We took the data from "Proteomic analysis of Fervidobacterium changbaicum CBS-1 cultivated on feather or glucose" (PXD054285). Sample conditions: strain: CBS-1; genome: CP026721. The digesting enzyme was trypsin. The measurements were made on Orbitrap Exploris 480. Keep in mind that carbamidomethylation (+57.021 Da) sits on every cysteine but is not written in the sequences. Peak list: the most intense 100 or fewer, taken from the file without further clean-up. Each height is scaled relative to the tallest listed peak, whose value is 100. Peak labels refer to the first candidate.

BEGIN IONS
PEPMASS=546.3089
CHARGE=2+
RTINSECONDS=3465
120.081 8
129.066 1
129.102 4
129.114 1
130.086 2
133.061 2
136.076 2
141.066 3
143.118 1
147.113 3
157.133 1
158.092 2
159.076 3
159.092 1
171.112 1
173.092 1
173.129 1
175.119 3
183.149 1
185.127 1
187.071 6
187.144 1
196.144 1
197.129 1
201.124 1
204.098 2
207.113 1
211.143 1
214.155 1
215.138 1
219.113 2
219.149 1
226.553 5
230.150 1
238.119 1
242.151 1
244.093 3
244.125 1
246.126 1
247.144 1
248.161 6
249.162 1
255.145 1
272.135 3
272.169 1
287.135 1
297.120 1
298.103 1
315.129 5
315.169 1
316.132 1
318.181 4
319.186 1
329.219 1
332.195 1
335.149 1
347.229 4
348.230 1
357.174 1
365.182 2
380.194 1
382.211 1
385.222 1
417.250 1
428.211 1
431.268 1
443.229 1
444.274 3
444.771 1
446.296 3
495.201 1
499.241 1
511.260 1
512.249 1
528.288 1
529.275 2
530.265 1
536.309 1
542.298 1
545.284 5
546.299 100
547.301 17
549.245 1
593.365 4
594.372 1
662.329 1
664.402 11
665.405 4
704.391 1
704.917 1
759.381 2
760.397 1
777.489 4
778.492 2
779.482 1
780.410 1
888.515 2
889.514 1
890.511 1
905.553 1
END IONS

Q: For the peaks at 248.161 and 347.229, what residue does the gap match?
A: Taking the difference yields 99.068, in agreement with valine (V), residue mass 99.068.

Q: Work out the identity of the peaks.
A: 120.081: immonium F | 129.102: y1-18 | 130.086: y1-17 | 147.113: y1 | 157.133: int. IA-28 | 159.076: a2 | 173.129: int. VT-28 | 185.127: int. IA | 187.071: b2 | 201.124: int. VT | 214.155: int. QI-28 | 219.113: int. AF | 219.149: int. FV-28 | 230.150: y2-18 | 242.151: int. QI | 244.093: int. DQ | 247.144: int. FV | 248.161: y2 | 249.162: y2 13C | 287.135: a3 | 297.120: b3-18 | 298.103: b3-17 | 315.129: b3 | 316.132: b3 13C | 318.181: int. AFV | 319.186: int. AFV 13C | 329.219: y3-18 | 332.195: int. IAF | 347.229: y3 | 348.230: y3 13C | 357.174: int. DQI | 417.250: int. AFVV | 428.211: b4 | 431.268: int. IAFV | 444.274: y8-18^2 | 446.296: y4 | 593.365: y5 | 594.372: y5 13C | 664.402: y6 | 665.405: y6 13C | 777.489: y7 | 778.492: y7 13C | 888.515: y8-17 | 889.514: y8-17 13C | 890.511: y8-17 13C2 | 905.553: y8

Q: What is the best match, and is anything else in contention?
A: ADQIAFVVTK
Confidence: high, 99%